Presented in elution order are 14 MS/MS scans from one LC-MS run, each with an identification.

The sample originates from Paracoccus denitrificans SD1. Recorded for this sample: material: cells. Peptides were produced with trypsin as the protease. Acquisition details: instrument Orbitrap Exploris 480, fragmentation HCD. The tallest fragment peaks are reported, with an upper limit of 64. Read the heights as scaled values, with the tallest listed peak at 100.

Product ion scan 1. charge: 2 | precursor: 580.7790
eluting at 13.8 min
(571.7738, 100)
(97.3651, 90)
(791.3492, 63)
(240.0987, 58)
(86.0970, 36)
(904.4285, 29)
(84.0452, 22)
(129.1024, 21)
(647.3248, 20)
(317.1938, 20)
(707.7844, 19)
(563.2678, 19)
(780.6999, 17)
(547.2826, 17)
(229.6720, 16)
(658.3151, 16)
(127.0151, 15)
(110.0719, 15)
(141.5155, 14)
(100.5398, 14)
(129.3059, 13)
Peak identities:
- 317.1938: y3
- 547.2826: y5
- 791.3492: y7
- 904.4285: y8
- 658.3151: y6-H2O
- 240.0987: b2-NH3
- 571.7738: precursor-H2O++
- 84.0452: Imm-E-H2O
- 86.0970: Imm-L/I
Best match: QQLDETEAAR
Match confidence: 90%

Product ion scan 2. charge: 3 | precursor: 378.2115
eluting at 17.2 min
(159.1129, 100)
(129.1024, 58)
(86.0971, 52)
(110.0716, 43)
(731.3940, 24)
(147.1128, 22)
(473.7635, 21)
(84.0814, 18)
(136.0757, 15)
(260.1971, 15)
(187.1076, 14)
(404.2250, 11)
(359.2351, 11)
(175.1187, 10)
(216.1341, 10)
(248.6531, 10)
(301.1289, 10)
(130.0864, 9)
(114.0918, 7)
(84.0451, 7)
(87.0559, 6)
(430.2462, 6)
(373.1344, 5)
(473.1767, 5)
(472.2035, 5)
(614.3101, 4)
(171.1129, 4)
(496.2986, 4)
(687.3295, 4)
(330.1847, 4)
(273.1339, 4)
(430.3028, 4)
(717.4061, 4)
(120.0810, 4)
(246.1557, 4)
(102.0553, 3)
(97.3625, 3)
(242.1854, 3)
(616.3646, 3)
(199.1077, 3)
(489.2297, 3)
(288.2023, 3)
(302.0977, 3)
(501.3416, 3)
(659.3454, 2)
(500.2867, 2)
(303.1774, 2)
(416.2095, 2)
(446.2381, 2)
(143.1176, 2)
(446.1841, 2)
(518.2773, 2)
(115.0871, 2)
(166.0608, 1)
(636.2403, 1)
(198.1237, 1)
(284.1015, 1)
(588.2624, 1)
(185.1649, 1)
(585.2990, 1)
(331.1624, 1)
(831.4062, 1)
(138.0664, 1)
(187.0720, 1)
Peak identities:
- 147.1128: y1
- 260.1971: y2
- 430.3028: y4
- 501.3416: y5
- 616.3646: y6
- 731.3940: y7
- 430.2462: y8++
- 473.7635: y9++
- 187.1076: b2
- 129.1024: y1-H2O
- 130.0864: y1-NH3
- 242.1854: y2-H2O
- 159.1129: a2
- 143.1176: AV-CO internal
- 171.1129: AV internal
- 187.0720: DA internal
- 198.1237: SK-H2O internal
- 216.1341: SK internal
- 302.0977: DDA internal
- 331.1624: SKD internal
- 373.1344: DDAA internal
- 84.0814: Imm-K-NH3
- 86.0971: Imm-L/I
Best match: SVSKDDAAVLK
Match confidence: 99%
Probable co-eluting peptide: HYGDYHALR, charge 3, m/z 377.85; its peaks: y1 175.1187, y2 288.2023, b2 301.1289, b4 473.1767, y4 496.2986, b5 636.2403, y7 831.4062

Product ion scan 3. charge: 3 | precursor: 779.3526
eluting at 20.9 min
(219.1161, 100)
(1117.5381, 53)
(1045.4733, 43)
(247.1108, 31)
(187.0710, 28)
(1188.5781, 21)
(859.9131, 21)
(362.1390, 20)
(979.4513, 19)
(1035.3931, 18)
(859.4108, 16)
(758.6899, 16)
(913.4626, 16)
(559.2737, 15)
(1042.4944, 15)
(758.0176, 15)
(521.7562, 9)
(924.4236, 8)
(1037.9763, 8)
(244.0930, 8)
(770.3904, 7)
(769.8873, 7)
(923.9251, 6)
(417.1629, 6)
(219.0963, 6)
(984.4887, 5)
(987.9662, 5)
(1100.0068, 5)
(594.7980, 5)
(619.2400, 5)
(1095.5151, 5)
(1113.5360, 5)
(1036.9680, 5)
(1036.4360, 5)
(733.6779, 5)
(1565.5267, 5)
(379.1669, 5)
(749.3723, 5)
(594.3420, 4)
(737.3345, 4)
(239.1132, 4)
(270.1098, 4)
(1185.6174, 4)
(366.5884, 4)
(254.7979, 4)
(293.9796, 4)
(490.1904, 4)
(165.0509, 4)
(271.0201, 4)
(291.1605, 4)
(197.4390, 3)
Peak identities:
- 1117.5381: y10
- 559.2737: y10++
- 1188.5781: y11
- 594.7980: y11++
- 859.4108: y16++
- 923.9251: y17++
- 987.9662: y18++
- 1045.4733: y19++
- 247.1108: b2
- 362.1390: b3
- 490.1904: b4
- 619.2400: b5
- 1035.3931: b9
- 187.0710: y2-H2O
- 979.4513: y18-NH3++
- 1036.9680: y19-NH3++
- 219.1161: a2
- 758.0176: precursor-CH4SO+++
- 244.0930: DQ internal
- 417.1629: ETGE internal
- 859.9131: y16++ isotope
- 924.4236: y17++ isotope
Best match: M(+15.99)VDQETGEEIAPEKKEETAEG
Match confidence: 90%

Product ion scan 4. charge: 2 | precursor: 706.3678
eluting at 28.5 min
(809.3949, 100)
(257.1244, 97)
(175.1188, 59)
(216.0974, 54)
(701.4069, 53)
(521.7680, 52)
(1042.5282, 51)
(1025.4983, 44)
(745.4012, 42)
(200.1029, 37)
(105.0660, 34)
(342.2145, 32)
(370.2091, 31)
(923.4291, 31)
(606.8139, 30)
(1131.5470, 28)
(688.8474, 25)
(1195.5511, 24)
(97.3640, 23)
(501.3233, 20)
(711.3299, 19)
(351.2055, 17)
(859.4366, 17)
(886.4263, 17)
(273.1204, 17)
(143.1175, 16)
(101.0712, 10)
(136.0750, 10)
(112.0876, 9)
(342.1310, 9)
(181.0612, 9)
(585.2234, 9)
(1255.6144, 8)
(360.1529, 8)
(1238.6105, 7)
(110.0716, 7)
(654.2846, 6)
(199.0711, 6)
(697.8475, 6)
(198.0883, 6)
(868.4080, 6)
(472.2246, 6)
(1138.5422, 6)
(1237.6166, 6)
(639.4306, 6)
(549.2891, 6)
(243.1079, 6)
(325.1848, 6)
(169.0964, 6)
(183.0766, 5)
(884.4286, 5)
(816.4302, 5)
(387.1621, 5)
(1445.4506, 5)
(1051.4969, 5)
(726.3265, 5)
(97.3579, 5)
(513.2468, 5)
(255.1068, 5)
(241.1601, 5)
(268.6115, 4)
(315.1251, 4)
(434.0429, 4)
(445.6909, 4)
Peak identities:
- 175.1188: y1
- 501.3233: y4
- 701.4069: y6
- 351.2055: y6++
- 816.4302: y7
- 1042.5282: y9
- 521.7680: y9++
- 606.8139: y11++
- 200.1029: b2
- 257.1244: b3
- 370.2091: b4
- 711.3299: b7
- 1237.6166: b12
- 1025.4983: y9-NH3
- 183.0766: b2-NH3
- 342.2145: a4
- 697.8475: precursor-NH3++
- 342.1310: PED internal
- 101.0712: Imm-Q
- 112.0876: Imm-R-NH3
- 1238.6105: b12 isotope
Best match: AQGLPEDAEGLRR
Match confidence: 99%
Probable co-eluting peptide: SQGSQNPYNM(+15.99)IR, charge 2, m/z 705.82; its peaks: b2 216.0974, b3 273.1204, b4 360.1529, y6 809.3949, y8 1051.4969, y10 1195.5511

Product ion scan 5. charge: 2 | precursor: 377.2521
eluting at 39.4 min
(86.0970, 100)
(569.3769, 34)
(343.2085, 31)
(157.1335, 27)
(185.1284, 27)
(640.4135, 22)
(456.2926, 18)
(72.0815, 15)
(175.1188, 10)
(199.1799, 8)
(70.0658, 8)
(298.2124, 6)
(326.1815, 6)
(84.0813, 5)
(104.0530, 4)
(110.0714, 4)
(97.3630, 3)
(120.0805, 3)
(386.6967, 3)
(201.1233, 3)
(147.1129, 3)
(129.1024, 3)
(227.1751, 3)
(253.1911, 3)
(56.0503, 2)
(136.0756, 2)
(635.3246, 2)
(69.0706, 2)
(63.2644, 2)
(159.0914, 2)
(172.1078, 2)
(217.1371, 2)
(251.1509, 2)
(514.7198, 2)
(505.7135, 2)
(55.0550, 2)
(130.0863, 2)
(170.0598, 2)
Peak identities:
- 175.1188: y1
- 343.2085: y3
- 456.2926: y4
- 569.3769: y5
- 640.4135: y6
- 185.1284: b2
- 298.2124: b3
- 326.1815: y3-NH3
- 157.1335: a2
- 199.1799: II-CO internal
- 227.1751: II internal
- 70.0658: Imm-P
- 86.0970: Imm-L/I
Best match: IAIIPAR
Match confidence: 99%

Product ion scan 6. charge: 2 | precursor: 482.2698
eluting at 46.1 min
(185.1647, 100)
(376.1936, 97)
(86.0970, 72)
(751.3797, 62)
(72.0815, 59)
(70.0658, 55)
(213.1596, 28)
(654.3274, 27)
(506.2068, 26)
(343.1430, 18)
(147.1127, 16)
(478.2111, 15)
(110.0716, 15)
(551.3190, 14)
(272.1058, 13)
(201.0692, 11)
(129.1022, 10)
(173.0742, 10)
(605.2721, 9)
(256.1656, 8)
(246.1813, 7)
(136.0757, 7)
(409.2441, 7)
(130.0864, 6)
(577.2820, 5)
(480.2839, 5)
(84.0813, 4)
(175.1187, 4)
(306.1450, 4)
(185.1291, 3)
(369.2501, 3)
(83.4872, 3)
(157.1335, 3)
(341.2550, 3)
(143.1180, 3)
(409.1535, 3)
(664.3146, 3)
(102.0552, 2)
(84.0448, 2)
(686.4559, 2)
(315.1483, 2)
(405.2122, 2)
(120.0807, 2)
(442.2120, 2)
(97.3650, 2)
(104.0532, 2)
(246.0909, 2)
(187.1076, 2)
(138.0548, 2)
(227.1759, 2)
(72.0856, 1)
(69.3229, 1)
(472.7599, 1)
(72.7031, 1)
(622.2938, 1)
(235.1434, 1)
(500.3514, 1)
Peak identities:
- 147.1127: y1
- 246.1813: y2
- 409.2441: y3
- 480.2839: y4
- 551.3190: y5
- 654.3274: y6
- 751.3797: y7
- 376.1936: y7++
- 213.1596: b2
- 129.1022: y1-H2O
- 130.0864: y1-NH3
- 185.1647: a2
- 173.0742: PC-CO internal
- 201.0692: PC internal
- 246.0909: CAA internal
- 272.1058: PCA internal
- 306.1450: AAY internal
- 343.1430: PCAA internal
- 405.2122: AAYV internal
- 409.1535: CAAY internal
- 506.2068: PCAAY internal
- 605.2721: PCAAYV internal
- 70.0658: Imm-P
- 72.0815: Imm-V
- 84.0813: Imm-K-NH3
- 86.0970: Imm-L/I
- 136.0757: Imm-Y
Best match: VLPCAAYVK
Match confidence: 90%

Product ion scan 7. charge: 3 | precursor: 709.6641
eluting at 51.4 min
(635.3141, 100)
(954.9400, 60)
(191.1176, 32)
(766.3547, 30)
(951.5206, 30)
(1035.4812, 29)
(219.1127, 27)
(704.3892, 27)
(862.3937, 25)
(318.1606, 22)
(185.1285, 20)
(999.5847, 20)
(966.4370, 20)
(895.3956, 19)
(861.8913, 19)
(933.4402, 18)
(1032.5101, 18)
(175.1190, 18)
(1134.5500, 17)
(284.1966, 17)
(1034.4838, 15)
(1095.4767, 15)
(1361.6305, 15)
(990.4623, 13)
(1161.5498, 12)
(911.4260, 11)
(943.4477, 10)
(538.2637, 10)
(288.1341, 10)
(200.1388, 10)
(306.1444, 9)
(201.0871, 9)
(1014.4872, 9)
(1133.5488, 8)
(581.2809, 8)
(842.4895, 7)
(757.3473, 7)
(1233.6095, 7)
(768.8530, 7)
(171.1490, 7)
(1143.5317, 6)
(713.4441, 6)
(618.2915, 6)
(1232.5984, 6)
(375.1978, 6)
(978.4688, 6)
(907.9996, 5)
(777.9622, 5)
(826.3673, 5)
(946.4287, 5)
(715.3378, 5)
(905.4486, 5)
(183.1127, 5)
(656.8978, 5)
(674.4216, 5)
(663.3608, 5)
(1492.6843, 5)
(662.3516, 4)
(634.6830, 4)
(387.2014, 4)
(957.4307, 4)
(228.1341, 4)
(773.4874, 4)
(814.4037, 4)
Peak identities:
- 175.1190: y1
- 375.1978: y3
- 538.2637: y4
- 635.3141: y5
- 318.1606: y5++
- 766.3547: y6
- 895.3956: y7
- 966.4370: y8
- 1095.4767: y9
- 768.8530: y13++
- 826.3673: y14++
- 861.8913: y15++
- 911.4260: y16++
- 954.9400: y17++
- 990.4623: y18++
- 219.1127: b2
- 306.1444: b3
- 933.4402: b9
- 1032.5101: b10
- 1161.5498: b11
- 581.2809: b11++
- 1232.5984: b12
- 1361.6305: b13
- 1492.6843: b14
- 618.2915: y5-NH3
- 946.4287: y17-NH3++
- 288.1341: b3-H2O
- 387.2014: b4-H2O
- 1143.5317: b11-H2O
- 191.1176: a2
- 905.4486: a9
- 201.0871: EA internal
- 862.3937: y15++ isotope
- 1233.6095: b12 isotope
Best match: FASVADRDAVEAEMPYAER
Match confidence: 99%
Probable co-eluting peptide: IAVVGGEEPFEAAK, charge 2, m/z 708.87; its peaks: b2 185.1285, b3 284.1966, y6 662.3516, y10 1034.4838, y11 1133.5488

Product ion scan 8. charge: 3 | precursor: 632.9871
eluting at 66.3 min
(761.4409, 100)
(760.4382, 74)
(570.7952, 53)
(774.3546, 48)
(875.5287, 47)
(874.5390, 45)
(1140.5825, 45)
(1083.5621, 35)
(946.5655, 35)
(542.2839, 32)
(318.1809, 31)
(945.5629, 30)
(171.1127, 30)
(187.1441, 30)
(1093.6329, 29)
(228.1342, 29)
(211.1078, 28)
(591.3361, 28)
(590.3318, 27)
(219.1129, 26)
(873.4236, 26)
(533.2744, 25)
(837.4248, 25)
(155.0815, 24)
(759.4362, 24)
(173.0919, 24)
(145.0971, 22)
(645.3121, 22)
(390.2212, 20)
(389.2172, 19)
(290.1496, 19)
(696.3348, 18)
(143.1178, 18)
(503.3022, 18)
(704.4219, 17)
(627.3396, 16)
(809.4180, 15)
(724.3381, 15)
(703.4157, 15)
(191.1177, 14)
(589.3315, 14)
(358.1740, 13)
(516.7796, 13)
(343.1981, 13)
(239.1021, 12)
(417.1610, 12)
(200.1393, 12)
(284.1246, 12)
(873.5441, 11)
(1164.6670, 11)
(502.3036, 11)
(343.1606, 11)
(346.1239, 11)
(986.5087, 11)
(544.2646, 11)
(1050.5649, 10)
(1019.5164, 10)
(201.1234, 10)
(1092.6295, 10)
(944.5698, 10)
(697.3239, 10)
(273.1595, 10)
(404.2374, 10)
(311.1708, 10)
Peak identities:
- 544.2646: y4
- 645.3121: y5
- 774.3546: y6
- 873.4236: y7
- 986.5087: y8
- 1083.5621: y9
- 542.2839: y9++
- 1140.5825: y10
- 570.7952: y10++
- 627.3396: y11++
- 173.0919: b2
- 417.1610: b4
- 533.2744: y9-H2O++
- 155.0815: b2-H2O
- 284.1246: b3-H2O
- 145.0971: a2
- 343.1606: DLN internal
- 346.1239: TED internal
Best match: ATEDLNLGPLVETHMTR
Match confidence: 99%

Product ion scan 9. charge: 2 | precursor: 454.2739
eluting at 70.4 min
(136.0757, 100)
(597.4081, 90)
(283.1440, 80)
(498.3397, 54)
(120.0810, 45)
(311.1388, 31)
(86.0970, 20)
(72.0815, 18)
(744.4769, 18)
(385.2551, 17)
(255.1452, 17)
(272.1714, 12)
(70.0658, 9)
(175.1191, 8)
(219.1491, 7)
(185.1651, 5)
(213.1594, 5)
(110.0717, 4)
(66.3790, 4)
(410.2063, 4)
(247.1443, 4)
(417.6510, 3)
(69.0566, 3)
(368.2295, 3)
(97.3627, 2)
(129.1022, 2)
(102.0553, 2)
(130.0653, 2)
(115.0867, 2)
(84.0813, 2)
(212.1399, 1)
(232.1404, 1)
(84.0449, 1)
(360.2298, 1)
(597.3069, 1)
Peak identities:
- 175.1191: y1
- 272.1714: y2
- 385.2551: y3
- 498.3397: y4
- 597.4081: y5
- 744.4769: y6
- 311.1388: b2
- 410.2063: b3
- 255.1452: y2-NH3
- 368.2295: y3-NH3
- 283.1440: a2
- 185.1651: VL-CO internal
- 213.1594: VL internal
- 219.1491: FV-CO internal
- 247.1443: FV internal
- 360.2298: FVL internal
- 70.0658: Imm-P
- 72.0815: Imm-V
- 86.0970: Imm-L/I
- 120.0810: Imm-F
- 136.0757: Imm-Y
Best match: YFVLLPR
Match confidence: 99%

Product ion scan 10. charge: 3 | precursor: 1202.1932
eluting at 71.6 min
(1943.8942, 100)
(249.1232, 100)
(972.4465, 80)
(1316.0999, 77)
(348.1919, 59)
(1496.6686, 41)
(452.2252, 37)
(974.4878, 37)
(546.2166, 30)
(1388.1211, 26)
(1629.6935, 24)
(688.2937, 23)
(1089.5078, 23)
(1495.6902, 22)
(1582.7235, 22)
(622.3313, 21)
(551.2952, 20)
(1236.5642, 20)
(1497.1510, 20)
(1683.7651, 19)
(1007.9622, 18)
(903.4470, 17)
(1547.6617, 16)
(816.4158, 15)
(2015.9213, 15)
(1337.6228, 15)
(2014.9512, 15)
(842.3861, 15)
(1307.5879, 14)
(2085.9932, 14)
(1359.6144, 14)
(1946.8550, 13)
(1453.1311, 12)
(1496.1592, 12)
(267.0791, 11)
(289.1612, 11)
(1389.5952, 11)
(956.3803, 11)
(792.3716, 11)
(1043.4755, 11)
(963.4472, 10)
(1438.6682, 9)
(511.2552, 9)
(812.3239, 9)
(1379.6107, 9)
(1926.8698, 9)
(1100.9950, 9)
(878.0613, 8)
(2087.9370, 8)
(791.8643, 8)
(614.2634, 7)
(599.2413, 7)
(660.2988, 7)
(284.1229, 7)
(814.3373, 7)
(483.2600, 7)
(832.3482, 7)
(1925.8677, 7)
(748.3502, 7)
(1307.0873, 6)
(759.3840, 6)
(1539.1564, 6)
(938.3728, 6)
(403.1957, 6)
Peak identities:
- 289.1612: y2
- 452.2252: y3
- 551.2952: y4
- 622.3313: y5
- 759.3840: y6
- 816.4158: y7
- 903.4470: y8
- 974.4878: y9
- 1089.5078: y10
- 1236.5642: y11
- 1337.6228: y12
- 1438.6682: y13
- 1495.6902: y14
- 748.3502: y14++
- 1582.7235: y15
- 791.8643: y15++
- 1683.7651: y16
- 842.3861: y16++
- 1943.8942: y18
- 972.4465: y18++
- 2014.9512: y19
- 1007.9622: y19++
- 2085.9932: y20
- 1043.4755: y20++
- 1100.9950: y21++
- 1316.0999: y25++
- 1359.6144: y26++
- 1388.1211: y27++
- 1496.1592: y29++
- 1547.6617: y30++
- 249.1232: b2
- 348.1919: b3
- 511.2552: b4
- 614.2634: b5
- 660.2988: y12-H2O++
- 1925.8677: y18-H2O
- 1926.8698: y18-NH3
- 963.4472: y18-H2O++
- 1307.0873: y25-H2O++
- 1307.5879: y25-NH3++
- 1379.6107: y27-NH3++
- 1539.1564: y30-NH3++
- 812.3239: b7-H2O
- 956.3803: b9-H2O
- 483.2600: a4
- 267.0791: YC internal
- 284.1229: PEG internal
- 403.1957: AAPY internal
- 546.2166: PEGFD internal
- 792.3716: y15++ isotope
Best match: TFVYCSEGSPEGFDAAPYTSGTTFDASGHAVYNR
Match confidence: 90%

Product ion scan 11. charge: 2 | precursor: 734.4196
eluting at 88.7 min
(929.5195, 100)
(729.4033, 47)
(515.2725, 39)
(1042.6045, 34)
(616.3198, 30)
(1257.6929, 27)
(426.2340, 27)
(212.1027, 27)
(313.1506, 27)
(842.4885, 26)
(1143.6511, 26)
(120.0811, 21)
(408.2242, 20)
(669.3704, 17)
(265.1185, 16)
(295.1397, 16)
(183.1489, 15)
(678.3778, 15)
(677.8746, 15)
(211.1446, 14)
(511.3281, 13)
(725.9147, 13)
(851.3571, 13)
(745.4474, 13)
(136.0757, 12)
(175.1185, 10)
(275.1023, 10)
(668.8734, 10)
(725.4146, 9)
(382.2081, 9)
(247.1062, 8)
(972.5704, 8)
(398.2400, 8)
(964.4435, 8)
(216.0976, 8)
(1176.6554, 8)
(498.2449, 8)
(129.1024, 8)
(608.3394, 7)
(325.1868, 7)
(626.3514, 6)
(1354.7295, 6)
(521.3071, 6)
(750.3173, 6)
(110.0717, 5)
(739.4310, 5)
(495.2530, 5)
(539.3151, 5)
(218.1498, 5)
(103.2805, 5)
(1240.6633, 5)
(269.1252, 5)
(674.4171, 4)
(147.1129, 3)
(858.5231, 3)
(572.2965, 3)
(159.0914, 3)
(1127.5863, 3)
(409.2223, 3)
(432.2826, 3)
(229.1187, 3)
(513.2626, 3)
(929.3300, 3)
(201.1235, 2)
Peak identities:
- 175.1185: y1
- 515.2725: y4
- 616.3198: y5
- 729.4033: y6
- 842.4885: y7
- 929.5195: y8
- 1042.6045: y9
- 1143.6511: y10
- 1257.6929: y11
- 677.8746: y12++
- 211.1446: b2
- 325.1868: b3
- 426.2340: b4
- 539.3151: b5
- 626.3514: b6
- 739.4310: b7
- 498.2449: y4-NH3
- 1240.6633: y11-NH3
- 668.8734: y12-H2O++
- 669.3704: y12-NH3++
- 408.2242: b4-H2O
- 521.3071: b5-H2O
- 608.3394: b6-H2O
- 183.1489: a2
- 398.2400: a4
- 725.4146: precursor-H2O++
- 201.1235: LS internal
- 212.1027: PN internal
- 216.0976: NT internal
- 295.1397: PNT-H2O internal
- 313.1506: PNT internal
- 513.2626: PNTLS internal
- 159.0914: Imm-W
- 678.3778: y12++ isotope
- 725.9147: precursor-H2O++ isotope
Best match: LPNTLSILTPGWR
Match confidence: 99%
Probable co-eluting peptide: LASQLTGLDIDILTEEEESK, charge 3, m/z 735.38; its peaks: y1 147.1129, y6 750.3173, y7 851.3571, y8 964.4435, b11 1127.5863

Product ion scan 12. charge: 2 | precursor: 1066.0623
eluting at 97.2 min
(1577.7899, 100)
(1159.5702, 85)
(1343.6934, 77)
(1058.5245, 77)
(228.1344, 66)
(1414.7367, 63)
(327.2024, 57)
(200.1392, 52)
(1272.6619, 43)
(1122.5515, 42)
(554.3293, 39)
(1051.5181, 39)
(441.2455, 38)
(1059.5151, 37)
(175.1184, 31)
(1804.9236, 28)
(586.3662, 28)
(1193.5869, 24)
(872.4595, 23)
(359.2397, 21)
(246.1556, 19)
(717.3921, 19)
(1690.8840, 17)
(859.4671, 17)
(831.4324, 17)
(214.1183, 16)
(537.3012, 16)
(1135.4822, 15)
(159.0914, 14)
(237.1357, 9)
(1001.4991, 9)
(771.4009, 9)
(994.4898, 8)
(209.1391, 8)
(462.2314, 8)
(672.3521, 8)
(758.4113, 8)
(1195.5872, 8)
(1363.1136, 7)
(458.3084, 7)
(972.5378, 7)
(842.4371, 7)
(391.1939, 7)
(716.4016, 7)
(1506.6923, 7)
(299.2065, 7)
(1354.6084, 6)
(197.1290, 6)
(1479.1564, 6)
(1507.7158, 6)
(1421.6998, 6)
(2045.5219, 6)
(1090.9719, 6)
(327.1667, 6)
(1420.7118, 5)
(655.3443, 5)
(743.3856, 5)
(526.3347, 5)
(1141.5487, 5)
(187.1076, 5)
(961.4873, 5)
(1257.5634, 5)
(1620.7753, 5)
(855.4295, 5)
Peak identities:
- 175.1184: y1
- 246.1556: y2
- 359.2397: y3
- 458.3084: y4
- 586.3662: y5
- 758.4113: y7
- 872.4595: y8
- 1001.4991: y9
- 1058.5245: y10
- 1159.5702: y11
- 1272.6619: y12
- 1343.6934: y13
- 672.3521: y13++
- 1414.7367: y14
- 1577.7899: y15
- 1690.8840: y16
- 1804.9236: y17
- 228.1344: b2
- 327.2024: b3
- 441.2455: b4
- 554.3293: b5
- 717.3921: b6
- 859.4671: b8
- 855.4295: y8-NH3
- 1141.5487: y11-H2O
- 537.3012: b5-NH3
- 771.4009: b7-NH3
- 842.4371: b8-NH3
- 200.1392: a2
- 299.2065: a3
- 526.3347: a5
- 214.1183: VN internal
- 462.2314: NIYA internal
Best match: NLVNIYAALTGENGDQVLAR
Match confidence: 99%

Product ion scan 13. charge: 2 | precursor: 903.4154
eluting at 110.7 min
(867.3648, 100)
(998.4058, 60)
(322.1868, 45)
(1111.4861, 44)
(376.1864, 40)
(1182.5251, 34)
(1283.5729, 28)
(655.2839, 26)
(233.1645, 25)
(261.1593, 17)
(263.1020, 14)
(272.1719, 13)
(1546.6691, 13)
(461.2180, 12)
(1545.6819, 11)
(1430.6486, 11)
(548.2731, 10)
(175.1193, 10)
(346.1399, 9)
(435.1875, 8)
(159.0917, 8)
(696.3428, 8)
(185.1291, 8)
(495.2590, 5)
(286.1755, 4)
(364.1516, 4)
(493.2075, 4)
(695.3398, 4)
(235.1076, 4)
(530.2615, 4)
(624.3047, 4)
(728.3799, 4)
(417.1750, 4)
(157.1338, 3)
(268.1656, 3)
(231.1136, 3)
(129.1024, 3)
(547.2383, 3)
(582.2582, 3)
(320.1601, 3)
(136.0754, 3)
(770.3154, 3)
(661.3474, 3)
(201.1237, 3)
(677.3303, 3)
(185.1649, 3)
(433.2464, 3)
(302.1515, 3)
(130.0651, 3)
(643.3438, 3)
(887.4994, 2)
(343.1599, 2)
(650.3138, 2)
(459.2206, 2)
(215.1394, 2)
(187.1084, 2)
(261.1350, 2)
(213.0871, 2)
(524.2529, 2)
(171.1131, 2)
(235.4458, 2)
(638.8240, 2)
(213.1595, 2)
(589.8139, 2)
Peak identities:
- 175.1193: y1
- 322.1868: y2
- 524.2529: y4
- 655.2839: y5
- 770.3154: y6
- 867.3648: y7
- 998.4058: y8
- 1111.4861: y9
- 1182.5251: y10
- 1283.5729: y11
- 1430.6486: y12
- 1545.6819: y13
- 261.1593: b2
- 376.1864: b3
- 624.3047: b5
- 695.3398: b6
- 547.2383: y9-H2O++
- 677.3303: b6-H2O
- 233.1645: a2
- 157.1338: AL-CO internal
- 185.1291: AL internal
- 213.0871: PD internal
- 235.1076: FD-CO internal
- 263.1020: FD internal
- 268.1656: TAL-H2O internal
- 286.1755: TAL internal
- 302.1515: FTA-H2O internal
- 320.1601: FTA internal
- 346.1399: DFT-H2O internal
- 364.1516: DFT internal
- 433.2464: FTAL internal
- 435.1875: DFTA internal
Best match: LFDFTALMPDMSDFR
Match confidence: 99%

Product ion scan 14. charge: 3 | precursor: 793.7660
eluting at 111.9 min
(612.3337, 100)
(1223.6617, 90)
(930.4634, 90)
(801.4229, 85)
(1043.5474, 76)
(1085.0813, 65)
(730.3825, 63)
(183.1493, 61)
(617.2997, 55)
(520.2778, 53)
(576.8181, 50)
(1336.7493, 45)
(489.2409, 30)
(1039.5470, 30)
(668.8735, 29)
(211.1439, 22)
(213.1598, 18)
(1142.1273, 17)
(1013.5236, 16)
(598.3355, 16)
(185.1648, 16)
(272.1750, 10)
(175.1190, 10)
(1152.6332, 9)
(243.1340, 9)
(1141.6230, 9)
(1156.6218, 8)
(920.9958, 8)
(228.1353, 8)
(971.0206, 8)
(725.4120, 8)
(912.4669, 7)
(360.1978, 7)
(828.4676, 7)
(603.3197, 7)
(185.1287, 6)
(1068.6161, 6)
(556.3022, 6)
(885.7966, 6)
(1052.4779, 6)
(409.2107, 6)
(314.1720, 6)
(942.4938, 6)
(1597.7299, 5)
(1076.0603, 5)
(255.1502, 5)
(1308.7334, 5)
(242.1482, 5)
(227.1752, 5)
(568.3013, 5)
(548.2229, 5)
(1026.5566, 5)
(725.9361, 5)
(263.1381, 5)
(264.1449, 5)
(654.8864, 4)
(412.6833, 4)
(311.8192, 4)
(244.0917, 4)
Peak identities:
- 175.1190: y1
- 360.1978: y3
- 489.2409: y4
- 617.2997: y5
- 730.3825: y6
- 801.4229: y7
- 930.4634: y8
- 1043.5474: y9
- 1156.6218: y10
- 1085.0813: y19++
- 1141.6230: y20++
- 211.1439: b2
- 1039.5470: b9
- 520.2778: b9++
- 1152.6332: b10
- 576.8181: b10++
- 1223.6617: b11
- 612.3337: b11++
- 1336.7493: b12
- 668.8735: b12++
- 725.4120: b13++
- 1076.0603: y19-H2O++
- 409.2107: b4-H2O
- 568.3013: b10-NH3++
- 183.1493: a2
- 185.1287: IA internal
- 227.1752: IL internal
- 242.1482: LQ internal
- 243.1340: EL internal
- 244.0917: EN internal
- 314.1720: LEA internal
- 1142.1273: y20++ isotope
Best match: PISELDRLDIAILEALQENAR
Match confidence: 99%